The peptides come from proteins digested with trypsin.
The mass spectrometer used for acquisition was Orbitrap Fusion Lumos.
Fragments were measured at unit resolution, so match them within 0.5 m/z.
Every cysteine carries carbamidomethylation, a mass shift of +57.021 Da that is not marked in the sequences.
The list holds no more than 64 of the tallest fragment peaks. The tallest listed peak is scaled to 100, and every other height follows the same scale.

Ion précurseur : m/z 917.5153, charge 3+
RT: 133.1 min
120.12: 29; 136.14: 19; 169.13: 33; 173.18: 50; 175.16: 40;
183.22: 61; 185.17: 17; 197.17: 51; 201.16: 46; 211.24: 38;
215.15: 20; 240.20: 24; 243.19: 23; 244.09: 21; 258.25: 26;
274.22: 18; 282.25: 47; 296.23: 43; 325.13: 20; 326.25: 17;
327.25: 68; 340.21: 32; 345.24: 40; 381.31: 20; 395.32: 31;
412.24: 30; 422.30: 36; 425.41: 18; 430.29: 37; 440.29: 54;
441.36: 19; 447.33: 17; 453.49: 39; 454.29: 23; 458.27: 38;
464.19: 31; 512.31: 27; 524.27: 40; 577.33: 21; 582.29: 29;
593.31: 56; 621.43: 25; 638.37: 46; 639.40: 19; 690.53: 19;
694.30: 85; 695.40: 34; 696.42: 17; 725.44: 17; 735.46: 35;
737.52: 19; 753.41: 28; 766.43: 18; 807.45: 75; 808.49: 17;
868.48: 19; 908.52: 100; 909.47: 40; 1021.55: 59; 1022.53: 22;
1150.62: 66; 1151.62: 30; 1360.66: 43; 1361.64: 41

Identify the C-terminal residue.
R, that is, arginine.

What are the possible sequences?
SLGSLPVVPLALENPIELTLTEW[+3.9949]VR, fairly confident, 90%

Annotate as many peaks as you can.
173.18 a2, 175.16 y1, 201.16 b2, 240.20 b3-H2O, 258.25 b3, 274.22 y2, 345.24 b4, 440.29 b5-H2O, 441.36 b5-H2O isotope, 447.33 y3-NH3, 458.27 b5, 464.19 y3, 593.31 y4, 694.30 y5, 695.40 y5 isotope, 725.44 a8, 735.46 b8-H2O or b15-H2O++, 753.41 b8, 807.45 y6, 808.49 y6 isotope, 908.52 y7, 909.47 y7 isotope, 1021.55 y8, 1022.53 y8 isotope, 1150.62 y9, 1151.62 y9 isotope, 1360.66 y11, 1361.64 y11 isotope

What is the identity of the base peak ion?
The peak at m/z 908.52 belongs to y7, i.e. the last 7 residues (TLTEWVR), charge 1+.

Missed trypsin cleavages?
No site was missed.